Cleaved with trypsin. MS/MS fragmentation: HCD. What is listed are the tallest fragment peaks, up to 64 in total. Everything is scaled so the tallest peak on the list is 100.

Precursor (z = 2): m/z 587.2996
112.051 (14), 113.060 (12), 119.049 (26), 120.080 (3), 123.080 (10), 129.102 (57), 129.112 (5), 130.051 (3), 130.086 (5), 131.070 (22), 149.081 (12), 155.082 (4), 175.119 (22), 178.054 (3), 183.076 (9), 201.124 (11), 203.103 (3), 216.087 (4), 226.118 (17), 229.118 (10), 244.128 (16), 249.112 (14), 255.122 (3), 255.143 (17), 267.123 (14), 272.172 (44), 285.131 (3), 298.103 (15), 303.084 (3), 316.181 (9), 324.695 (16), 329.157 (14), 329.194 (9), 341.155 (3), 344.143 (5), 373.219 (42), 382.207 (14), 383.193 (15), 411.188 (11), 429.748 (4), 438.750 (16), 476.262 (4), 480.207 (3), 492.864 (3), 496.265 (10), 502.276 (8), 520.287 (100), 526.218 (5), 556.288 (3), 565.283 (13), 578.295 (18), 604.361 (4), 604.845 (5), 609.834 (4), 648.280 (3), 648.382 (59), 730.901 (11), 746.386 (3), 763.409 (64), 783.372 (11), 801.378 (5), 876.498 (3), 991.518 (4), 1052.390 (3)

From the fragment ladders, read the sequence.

With a charge of 2+, the precursor at m/z 587.2996 amounts to 1172.585 Da as a neutral molecule.

Here is the y series, read from the C-terminus and starting from water plus a proton (19.018):
y1 175.119: +156.101 = R
y2 272.172: +97.053 = P
y3 373.219: +101.047 = T
y4 520.287: +147.068 = F
y5 648.382: +128.095 = K
y6 763.409: +115.027 = D
y7 876.498: +113.089 = L/I
y8 991.518: +115.020 = D
Remaining mass between the last y ion and MH+: 182.07 = unidentified residues

b-ion ladder, read starting at the N-terminus, from a single proton (1.007):
b(n) 183.076: +182.069 = unidentified residues
b(n) 298.103: +115.027 = D
b(n) 411.188: +113.085 = L/I
b(n) 526.218: +115.030 = D
b(n) 801.378: +275.160 = a gap that fits F + K (order open)
Gap between the last b ion and the whole peptide (MH+, less water): 354.20 = unidentified residues

Sequence with mass gaps: {182.069}DLDKFTPR. Each L may be isoleucine.

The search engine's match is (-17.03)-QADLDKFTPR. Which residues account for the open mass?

(-17.03)-QA weighs 182.069, for the gap of 182.069.
Its calculated mass is 1172.583 Da, and the precursor gives 1172.585.

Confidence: 0.99
Peak labels:
120.080 → immonium F
155.082 → a2
175.119 → y1
183.076 → b2
201.124 → DL-CO internal
229.118 → DL internal
244.128 → DK internal
255.143 → y2-NH3
272.172 → y2
298.103 → b3
316.181 → y5-NH3++
324.695 → y5++
344.143 → DLD internal
373.219 → y3
382.207 → y6++
383.193 → a4
411.188 → b4
429.748 → y7-H2O++
438.750 → y7++
496.265 → y8++
502.276 → y4-H2O
520.287 → y4
526.218 → b5
578.295 → precursor-H2O++
648.382 → y5
746.386 → y6-NH3
763.409 → y6
783.372 → b7-H2O
801.378 → b7
876.498 → y7
991.518 → y8